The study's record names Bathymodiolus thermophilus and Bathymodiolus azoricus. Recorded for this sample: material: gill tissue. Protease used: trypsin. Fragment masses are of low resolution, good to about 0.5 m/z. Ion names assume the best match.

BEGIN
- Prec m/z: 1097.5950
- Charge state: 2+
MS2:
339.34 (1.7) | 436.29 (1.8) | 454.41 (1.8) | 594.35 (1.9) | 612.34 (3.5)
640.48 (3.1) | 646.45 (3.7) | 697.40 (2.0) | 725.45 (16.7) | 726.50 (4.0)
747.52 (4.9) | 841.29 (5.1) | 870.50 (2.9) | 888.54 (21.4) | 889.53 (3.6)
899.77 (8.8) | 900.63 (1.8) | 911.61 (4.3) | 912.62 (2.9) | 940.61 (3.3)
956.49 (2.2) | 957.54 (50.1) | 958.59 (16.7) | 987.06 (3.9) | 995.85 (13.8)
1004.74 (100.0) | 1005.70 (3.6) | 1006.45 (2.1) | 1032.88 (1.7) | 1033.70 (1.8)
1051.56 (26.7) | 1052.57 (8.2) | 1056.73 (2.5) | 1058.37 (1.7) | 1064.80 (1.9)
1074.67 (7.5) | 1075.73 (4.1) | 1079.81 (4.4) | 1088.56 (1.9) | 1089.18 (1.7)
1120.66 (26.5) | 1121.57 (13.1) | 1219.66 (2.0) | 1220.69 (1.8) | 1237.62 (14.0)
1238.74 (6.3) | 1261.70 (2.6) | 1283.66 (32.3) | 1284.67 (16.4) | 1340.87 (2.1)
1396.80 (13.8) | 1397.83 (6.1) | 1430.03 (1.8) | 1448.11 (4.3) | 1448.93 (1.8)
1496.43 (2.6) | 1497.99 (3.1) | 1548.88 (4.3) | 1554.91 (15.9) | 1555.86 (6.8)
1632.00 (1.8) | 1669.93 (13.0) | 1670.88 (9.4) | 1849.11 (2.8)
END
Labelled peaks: 612.34 a6; 640.48 b6; 646.45 y7; 697.40 b7; 747.52 y8; 899.77 y17^2; 911.61 b9; 912.62 b9 13C; 940.61 y10-NH3; 957.54 y10; 958.59 y10 13C; 995.85 y19-H2O^2; 1004.74 y19^2; 1056.73 b10-H2O; 1074.67 b10; 1075.73 b10 13C; 1120.66 y11; 1121.57 y11 13C; 1219.66 b11-H2O; 1237.62 b11; 1238.74 b11 13C; 1283.66 y12; 1284.67 y12 13C; 1396.80 y13; 1397.83 y13 13C; 1497.99 y14; 1548.88 b14; 1554.91 y15; 1555.86 y15 13C; 1669.93 y16; 1670.88 y16 13C; 1849.11 b17
Potential peptides:
  SVPLKDGTLYYPITSNVGAAK, 99%
Modified residues: none
Error: +3.3 ppm
Cleavages seen: 12 of 20
Measured neutral mass: 2193.175 Da